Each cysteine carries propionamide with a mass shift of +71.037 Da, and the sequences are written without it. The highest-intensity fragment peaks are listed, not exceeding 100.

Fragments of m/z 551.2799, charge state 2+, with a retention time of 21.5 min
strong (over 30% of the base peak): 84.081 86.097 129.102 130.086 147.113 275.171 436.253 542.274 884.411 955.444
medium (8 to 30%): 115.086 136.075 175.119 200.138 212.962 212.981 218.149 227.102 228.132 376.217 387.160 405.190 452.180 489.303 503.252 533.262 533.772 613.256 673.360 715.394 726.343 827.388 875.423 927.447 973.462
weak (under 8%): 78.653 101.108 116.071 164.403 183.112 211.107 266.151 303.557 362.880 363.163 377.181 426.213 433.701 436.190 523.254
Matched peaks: {"147.11": "y1", "218.15": "y2", "275.17": "y3", "376.22": "y4", "489.30": "y5", "715.39": "y7", "436.25": "y8 2+", "387.16": "b3", "613.26": "b5", "726.34": "b6", "827.39": "b7", "884.41": "b8", "955.44": "b9", "129.10": "y1-H2O", "130.09": "y1-NH3", "200.14": "y2-H2O", "405.19": "b7-H2O 2+", "433.70": "b8-H2O 2+", "927.45": "a9", "542.27": "precursor-H2O 2+", "227.10": "int PE", "84.08": "immonium K-NH3", "86.10": "immonium L/I", "101.11": "immonium K"}
Top candidate: (+27.99)-SDRPELTGAK
Reliability: 0.85
Calculated monoisotopic mass: 1100.5462 Da
Matched intensity: 78%
Backbone bonds with an ion: 7 of 9
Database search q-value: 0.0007
Source protein: Electron transfer flavoprotein subunit alpha, mitochondrial (ETFA, Q2KJE4)
Protein positions: 207-216
Measured neutral mass: 1100.545 Da
Stretches of unproven order: S1-D2, P4-E5

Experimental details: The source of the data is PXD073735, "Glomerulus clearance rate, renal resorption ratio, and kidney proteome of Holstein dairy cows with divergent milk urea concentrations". Biological source: Bos taurus. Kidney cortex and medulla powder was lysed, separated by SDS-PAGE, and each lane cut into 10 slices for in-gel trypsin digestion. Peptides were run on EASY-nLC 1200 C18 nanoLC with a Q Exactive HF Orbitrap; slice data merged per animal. Protease: trypsin. The experiment used Q Exactive HF as its mass spectrometer.